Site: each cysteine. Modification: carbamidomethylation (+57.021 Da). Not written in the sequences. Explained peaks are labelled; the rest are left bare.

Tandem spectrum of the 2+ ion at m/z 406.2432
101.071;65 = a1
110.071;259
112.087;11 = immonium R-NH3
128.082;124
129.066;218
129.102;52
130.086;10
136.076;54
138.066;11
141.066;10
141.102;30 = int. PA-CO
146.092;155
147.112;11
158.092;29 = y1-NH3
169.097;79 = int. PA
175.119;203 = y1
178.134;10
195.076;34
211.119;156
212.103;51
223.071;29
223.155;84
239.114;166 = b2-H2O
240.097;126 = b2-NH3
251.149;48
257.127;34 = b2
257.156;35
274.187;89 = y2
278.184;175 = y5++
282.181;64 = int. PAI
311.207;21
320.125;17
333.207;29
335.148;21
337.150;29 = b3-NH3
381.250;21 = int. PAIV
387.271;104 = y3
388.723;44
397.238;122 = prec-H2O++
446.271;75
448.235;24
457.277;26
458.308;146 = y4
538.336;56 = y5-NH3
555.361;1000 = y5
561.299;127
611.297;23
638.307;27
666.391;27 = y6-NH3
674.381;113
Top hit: QQPAIVR 99%
PTMs: none; Calculated mass: 810.4712 Da; Bond coverage: 5 of 6; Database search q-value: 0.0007

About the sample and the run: The digestion used trypsin. Instrument of acquisition: Q Exactive.